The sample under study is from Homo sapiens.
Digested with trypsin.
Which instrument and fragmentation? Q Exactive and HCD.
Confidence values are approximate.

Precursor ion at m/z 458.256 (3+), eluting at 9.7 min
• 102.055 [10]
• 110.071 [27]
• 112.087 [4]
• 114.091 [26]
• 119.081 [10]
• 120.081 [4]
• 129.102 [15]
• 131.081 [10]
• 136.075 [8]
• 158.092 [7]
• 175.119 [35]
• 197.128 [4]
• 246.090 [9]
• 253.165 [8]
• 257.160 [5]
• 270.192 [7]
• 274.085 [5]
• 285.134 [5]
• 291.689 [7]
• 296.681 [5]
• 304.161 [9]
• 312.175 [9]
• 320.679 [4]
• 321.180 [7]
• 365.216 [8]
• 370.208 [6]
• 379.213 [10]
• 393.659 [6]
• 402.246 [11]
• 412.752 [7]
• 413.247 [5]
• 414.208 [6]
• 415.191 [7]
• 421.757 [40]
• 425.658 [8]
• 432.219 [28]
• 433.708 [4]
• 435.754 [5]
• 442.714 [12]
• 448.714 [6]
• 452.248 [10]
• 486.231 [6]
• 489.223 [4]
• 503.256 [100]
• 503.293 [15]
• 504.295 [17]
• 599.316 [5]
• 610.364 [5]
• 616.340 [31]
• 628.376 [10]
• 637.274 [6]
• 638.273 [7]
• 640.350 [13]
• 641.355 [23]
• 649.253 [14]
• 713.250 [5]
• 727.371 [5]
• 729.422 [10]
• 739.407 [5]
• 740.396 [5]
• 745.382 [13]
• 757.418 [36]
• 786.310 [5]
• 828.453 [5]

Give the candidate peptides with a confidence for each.
LRKTEEIAQER
Probability: 99%

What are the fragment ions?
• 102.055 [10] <imm(E)>
• 110.071 [27] <n/a>
• 112.087 [4] <imm(R-NH3)>
• 114.091 [26] <n/a>
• 119.081 [10] <n/a>
• 120.081 [4] <n/a>
• 129.102 [15] <n/a>
• 131.081 [10] <n/a>
• 136.075 [8] <n/a>
• 158.092 [7] <y1-NH3>
• 175.119 [35] <y1>
• 197.128 [4] <n/a>
• 246.090 [9] <n/a>
• 253.165 [8] <b2-NH3>
• 257.160 [5] <n/a>
• 270.192 [7] <b2>
• 274.085 [5] <n/a>
• 285.134 [5] <n/a>
• 291.689 [7] <n/a>
• 296.681 [5] <n/a>
• 304.161 [9] <y2>
• 312.175 [9] <n/a>
• 320.679 [4] <n/a>
• 321.180 [7] <n/a>
• 365.216 [8] <n/a>
• 370.208 [6] <b6-H2O++>
• 379.213 [10] <b6++>
• 393.659 [6] <n/a>
• 402.246 [11] <n/a>
• 412.752 [7] <n/a>
• 413.247 [5] <n/a>
• 414.208 [6] <y3-H2O>
• 415.191 [7] <y3-NH3>
• 421.757 [40] <n/a>
• 425.658 [8] <n/a>
• 432.219 [28] <y3>
• 433.708 [4] <n/a>
• 435.754 [5] <b7++>
• 442.714 [12] <n/a>
• 448.714 [6] <n/a>
• 452.248 [10] <parent-H2O+++>
• 486.231 [6] <y4-NH3>
• 489.223 [4] <n/a>
• 503.256 [100] <y4>
• 503.293 [15] <n/a>
• 504.295 [17] <n/a>
• 599.316 [5] <y5-NH3>
• 610.364 [5] <b5-H2O>
• 616.340 [31] <y5>
• 628.376 [10] <b5>
• 637.274 [6] <n/a>
• 638.273 [7] <n/a>
• 640.350 [13] <n/a>
• 641.355 [23] <n/a>
• 649.253 [14] <n/a>
• 713.250 [5] <n/a>
• 727.371 [5] <y6-H2O>
• 729.422 [10] <a6>
• 739.407 [5] <b6-H2O>
• 740.396 [5] <b6-NH3>
• 745.382 [13] <y6>
• 757.418 [36] <b6>
• 786.310 [5] <n/a>
• 828.453 [5] <n/a>

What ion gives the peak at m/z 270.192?
It is b2 at m/z 270.192: the first 2 residues (LR), charge 1+.

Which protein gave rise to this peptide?
Kinesin-like protein KIF13A (KIF13A, Q9H1H9), residues 414 to 424; number of other genes with the same peptide: 1.

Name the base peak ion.
The annotation at m/z 503.256 is y4, which stands for the last 4 residues (AQER), charge 1+.

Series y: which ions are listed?
y1, y2, y3, y4, y5 and y6.